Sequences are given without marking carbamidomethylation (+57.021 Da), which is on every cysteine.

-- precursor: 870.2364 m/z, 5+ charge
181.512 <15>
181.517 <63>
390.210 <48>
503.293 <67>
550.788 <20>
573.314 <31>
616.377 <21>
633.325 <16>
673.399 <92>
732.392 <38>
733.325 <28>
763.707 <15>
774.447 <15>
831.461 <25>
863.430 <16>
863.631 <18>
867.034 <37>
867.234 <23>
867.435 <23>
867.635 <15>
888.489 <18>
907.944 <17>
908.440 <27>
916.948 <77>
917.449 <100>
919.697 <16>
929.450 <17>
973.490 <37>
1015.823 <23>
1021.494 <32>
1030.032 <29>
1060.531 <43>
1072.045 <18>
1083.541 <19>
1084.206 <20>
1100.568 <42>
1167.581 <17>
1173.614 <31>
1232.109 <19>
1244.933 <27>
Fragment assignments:
390.21,y3
503.29,y4
550.79,y10++
616.38,y5
633.33,b5
673.40,y6
732.39,b6
774.45,y7
831.46,b7
888.49,y8
907.94,y17-H2O++
908.44,y17-NH3++
916.95,y17++
917.45,y17++ 13C
973.49,y18++
1030.03,y19++
1060.53,b9
1083.54,y10-NH3
1100.57,y10
1167.58,y21++
1173.61,b10
Leading candidate: FKDEIVVNDILGNADELQQM(+15.99)LLGAFRDADPDNTGLLSQR
Confidence: 90%
PTMs: oxidation on M20 | Calculated mass: 4346.1489 Da | Mass error: -0.7 ppm | Backbone bonds with an ion: 16 of 38 | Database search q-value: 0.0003

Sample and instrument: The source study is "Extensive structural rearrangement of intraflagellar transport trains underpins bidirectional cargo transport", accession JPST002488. Species of origin: Chlamydomonas reinhardtii. Experimental condition: strain: CC-4422 (dhc1b-3, mt+); genotype: dhc1b-3 temperature-sensitive dynein-2 heavy chain mutant; material: cilia; treatment: 34 °C for 10 hours, in situ DSSO cross-linking; medium: Tris-acetate-phosphate (TAP); extract: DSSO cross-linked peptides, size exclusion chromatography fraction; fraction: SEC B2. Peptides were produced with trypsin as the protease. Which instrument? Orbitrap Eclipse.